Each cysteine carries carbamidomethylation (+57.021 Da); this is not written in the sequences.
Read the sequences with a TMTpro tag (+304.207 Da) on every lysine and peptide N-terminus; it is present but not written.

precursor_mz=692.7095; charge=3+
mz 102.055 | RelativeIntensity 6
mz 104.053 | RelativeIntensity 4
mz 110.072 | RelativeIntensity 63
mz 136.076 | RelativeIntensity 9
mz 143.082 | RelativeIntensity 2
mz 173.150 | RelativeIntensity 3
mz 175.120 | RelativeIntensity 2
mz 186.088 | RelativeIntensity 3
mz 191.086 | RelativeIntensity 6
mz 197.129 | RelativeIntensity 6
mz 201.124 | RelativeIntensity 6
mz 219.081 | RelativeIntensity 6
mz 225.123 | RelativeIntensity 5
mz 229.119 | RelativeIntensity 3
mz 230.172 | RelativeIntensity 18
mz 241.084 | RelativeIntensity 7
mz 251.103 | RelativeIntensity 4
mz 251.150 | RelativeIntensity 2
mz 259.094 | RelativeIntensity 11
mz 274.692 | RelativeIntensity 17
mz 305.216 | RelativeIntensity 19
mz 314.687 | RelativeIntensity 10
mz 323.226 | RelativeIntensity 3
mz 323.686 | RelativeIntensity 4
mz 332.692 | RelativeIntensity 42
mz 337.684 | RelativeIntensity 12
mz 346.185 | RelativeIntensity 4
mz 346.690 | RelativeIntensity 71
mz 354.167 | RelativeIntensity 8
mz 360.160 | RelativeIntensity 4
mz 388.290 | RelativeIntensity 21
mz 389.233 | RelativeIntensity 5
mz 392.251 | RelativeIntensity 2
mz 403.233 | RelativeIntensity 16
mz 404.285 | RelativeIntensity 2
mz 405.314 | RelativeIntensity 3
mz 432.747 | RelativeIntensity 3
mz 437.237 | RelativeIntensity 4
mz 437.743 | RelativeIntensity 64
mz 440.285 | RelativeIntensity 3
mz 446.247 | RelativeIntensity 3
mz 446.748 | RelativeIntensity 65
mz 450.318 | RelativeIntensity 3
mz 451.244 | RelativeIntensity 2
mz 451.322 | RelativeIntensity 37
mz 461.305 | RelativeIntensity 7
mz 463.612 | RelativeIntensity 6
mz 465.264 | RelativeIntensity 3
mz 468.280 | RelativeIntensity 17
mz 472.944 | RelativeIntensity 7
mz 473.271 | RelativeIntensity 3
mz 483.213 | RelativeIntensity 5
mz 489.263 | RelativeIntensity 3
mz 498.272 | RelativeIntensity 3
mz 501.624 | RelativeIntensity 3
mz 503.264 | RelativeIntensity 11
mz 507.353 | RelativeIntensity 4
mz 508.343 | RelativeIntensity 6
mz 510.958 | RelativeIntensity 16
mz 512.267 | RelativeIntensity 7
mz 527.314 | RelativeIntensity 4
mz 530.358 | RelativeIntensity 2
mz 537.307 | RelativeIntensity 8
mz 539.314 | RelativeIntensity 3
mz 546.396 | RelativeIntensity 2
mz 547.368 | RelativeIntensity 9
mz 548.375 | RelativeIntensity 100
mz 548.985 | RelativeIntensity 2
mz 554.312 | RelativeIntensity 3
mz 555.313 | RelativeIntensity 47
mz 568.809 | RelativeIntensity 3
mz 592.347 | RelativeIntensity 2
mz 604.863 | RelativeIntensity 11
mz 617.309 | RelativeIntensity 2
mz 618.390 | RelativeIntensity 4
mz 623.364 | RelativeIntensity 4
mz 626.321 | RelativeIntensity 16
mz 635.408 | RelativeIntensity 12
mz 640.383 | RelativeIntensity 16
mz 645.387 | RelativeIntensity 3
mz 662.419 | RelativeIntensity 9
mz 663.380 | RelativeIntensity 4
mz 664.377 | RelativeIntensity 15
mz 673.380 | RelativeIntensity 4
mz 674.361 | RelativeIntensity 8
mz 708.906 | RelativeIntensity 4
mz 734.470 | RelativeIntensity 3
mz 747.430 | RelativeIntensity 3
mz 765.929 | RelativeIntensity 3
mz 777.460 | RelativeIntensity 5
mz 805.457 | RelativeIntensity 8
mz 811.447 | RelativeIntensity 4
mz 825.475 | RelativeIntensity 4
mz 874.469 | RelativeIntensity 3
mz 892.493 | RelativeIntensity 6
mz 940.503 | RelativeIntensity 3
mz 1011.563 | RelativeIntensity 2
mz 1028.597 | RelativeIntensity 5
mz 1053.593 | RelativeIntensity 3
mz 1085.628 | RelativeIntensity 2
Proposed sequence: YSHISMLDYNPK
Probability: 99%
Chemical formula: C82[13C]14H148N18[15N]4O26S
Monoisotopic mass: 2075.1007 Da
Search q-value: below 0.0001
Taxon: Mus musculus
Residues whose order the peaks leave open: none
Marked peaks:
104.053 → immonium M
110.072 → immonium H
136.076 → immonium Y
191.086 → int(SM-28)
201.124 → int(IS)
219.081 → int(SM)
229.119 → int(LD)
251.150 → int(HI)
274.692 → y(2)^2+
305.216 → whole tag
337.684 → b(3)-18^2+
346.690 → b(3)^2+
360.160 → int(MLD)
403.233 → b(4)^2+
437.743 → b(5)-18^2+
440.285 → a(1)
446.748 → b(5)^2+
451.322 → y(1)
468.280 → b(1)
503.264 → b(6)-18^2+
512.267 → b(6)^2+
527.314 → a(2)
537.307 → b(2)-18
548.375 → y(2)
555.313 → b(2)
568.809 → b(7)^2+
626.321 → b(8)^2+
645.387 → y(3)-17
662.419 → y(3)
664.377 → a(3)
674.361 → b(3)-18
777.460 → a(4)
805.457 → b(4)
825.475 → y(4)
892.493 → b(5)
940.503 → y(5)
1053.593 → y(6)

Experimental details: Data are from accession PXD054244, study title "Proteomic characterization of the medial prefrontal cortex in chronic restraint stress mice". This one is from Mus musculus. The sample: material: medial prefrontal cortex. The digesting enzyme was trypsin. Run on Orbitrap Fusion Lumos.